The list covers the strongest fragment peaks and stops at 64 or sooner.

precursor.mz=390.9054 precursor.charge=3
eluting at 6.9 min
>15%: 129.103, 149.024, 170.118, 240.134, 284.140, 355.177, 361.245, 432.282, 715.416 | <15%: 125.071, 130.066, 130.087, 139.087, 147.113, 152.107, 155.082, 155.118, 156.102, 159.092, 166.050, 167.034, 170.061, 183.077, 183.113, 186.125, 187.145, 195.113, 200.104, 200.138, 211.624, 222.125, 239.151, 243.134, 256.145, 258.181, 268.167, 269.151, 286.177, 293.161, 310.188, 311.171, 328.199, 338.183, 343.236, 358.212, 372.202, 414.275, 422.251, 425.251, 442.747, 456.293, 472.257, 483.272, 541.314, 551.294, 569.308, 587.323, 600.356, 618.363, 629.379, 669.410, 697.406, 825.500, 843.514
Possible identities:
- KAQKPWAK[hydroxyisobutyryl]K | high
Modifications: hydroxyisobutyrylation on K8 | Chemical formula: C55H91N15O13 | Error: +2.0 ppm | Explained intensity: 48% | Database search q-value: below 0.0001 | Residues whose order the peaks leave open: K1-A2
Interpreted peaks: y1 147.113, y2 361.245, y3 432.282, y4 618.363, y5 715.416, y5++ 358.212, y6 843.514, b2 200.138, b3 328.199, b4 456.293, y1-H2O 129.103, y1-NH3 130.087, y2-H2O 343.236, y3-H2O 414.275, y4-H2O 600.356, b2-NH3 183.113, b3-H2O 310.188, b3-NH3 311.171, internal-PWA 355.177, internal-AQKP 425.251, internal-WAK[hydroxyisobutyryl] 472.257, internal-KPWA 483.272, internal-PWAK[hydroxyisobutyryl] 569.308, immonium W 159.092

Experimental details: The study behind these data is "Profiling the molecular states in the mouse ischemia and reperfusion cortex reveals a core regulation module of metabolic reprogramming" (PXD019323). Taxonomy: Mus musculus. Proteins were subjected to digestion with trypsin. The measurements used Q Exactive Plus as the mass spectrometer and HCD for fragmentation.